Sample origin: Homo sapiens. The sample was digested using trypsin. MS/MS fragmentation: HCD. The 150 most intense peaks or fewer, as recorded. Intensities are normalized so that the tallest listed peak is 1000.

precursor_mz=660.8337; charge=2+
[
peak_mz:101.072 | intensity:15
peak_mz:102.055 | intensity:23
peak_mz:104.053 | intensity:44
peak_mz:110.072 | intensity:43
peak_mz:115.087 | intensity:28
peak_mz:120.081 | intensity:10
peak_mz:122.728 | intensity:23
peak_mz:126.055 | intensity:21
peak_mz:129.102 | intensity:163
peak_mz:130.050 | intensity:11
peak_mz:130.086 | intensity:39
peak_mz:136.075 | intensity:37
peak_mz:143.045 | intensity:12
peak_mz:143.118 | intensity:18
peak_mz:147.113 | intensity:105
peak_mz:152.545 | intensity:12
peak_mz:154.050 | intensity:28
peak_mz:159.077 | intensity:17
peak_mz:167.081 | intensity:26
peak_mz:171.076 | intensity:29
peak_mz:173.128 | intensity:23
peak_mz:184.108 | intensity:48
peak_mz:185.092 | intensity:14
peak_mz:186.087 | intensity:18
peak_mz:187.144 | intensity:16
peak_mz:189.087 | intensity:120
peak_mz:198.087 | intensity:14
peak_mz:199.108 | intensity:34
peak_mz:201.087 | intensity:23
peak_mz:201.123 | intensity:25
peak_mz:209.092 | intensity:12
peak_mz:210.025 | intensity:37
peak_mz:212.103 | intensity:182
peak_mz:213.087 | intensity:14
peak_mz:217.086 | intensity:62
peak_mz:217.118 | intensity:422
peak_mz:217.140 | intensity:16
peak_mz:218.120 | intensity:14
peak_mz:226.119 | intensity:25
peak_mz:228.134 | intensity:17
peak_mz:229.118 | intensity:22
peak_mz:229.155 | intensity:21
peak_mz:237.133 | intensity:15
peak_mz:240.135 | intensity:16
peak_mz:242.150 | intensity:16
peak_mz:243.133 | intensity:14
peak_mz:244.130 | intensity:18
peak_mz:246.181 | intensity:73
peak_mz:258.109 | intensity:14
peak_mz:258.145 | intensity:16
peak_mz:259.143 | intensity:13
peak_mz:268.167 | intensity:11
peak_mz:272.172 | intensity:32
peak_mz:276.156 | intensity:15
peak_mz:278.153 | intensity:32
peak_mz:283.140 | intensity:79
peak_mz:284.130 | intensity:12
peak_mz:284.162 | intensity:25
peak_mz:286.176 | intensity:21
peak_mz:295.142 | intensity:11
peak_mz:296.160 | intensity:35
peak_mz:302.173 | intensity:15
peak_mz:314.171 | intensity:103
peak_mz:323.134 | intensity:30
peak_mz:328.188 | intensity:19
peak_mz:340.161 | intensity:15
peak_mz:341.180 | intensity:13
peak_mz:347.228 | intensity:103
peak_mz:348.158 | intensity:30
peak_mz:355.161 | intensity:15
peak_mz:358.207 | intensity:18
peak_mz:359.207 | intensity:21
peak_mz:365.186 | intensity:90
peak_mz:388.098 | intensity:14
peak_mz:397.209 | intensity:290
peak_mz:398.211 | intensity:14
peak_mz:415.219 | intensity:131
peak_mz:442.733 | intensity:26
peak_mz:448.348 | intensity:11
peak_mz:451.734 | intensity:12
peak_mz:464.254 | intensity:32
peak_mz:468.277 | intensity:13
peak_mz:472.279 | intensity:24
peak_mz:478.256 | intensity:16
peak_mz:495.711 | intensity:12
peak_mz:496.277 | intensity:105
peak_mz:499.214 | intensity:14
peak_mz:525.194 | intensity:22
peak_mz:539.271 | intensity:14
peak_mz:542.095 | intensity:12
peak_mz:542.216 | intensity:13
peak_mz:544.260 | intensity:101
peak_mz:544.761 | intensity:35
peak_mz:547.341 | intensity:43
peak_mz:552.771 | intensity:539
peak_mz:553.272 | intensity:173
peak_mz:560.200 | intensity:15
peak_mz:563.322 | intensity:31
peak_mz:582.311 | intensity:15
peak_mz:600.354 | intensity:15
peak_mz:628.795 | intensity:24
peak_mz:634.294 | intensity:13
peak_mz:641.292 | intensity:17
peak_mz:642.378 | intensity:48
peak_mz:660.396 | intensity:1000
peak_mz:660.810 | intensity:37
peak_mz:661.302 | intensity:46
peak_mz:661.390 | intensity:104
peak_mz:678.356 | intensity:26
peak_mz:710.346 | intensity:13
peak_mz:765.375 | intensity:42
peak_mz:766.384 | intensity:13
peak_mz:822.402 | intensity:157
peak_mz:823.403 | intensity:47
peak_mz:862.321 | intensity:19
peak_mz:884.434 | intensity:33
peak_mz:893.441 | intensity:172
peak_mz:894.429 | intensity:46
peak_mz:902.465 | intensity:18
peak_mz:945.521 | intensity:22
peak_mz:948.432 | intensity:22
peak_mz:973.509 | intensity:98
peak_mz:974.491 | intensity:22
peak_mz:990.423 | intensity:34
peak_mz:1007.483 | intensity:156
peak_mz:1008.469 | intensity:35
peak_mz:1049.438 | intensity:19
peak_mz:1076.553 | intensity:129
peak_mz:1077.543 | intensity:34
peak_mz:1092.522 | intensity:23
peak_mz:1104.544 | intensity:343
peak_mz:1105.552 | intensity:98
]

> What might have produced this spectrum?
1. TTRLQSAGSAMPT	almost certain, 98%

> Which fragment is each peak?
101.072 [Imm-Q], 102.055 [y(1)-H2O+], 104.053 [Imm-M], 185.092 [b(2)-H2O+], 199.108 [y(2)-H2O+], 217.118 [y(2)+], 218.120 [y(2)+ isotope], 348.158 [y(3)+], 359.207 [b(3)+], 442.733 [b(9)-H2O++], 451.734 [b(9)++], 472.279 [b(4)+], 478.256 [b(10)-H2O++], 544.260 [b(11)-NH3++], 544.761 [b(11)-NH3++ isotope], 552.771 [b(11)++], 553.272 [b(11)++ isotope], 600.354 [b(5)+], 634.294 [y(7)+], 902.465 [b(9)+], 973.509 [b(10)+], 1076.553 [a(11)+], 1104.544 [b(11)+], 1105.552 [b(11)+ isotope]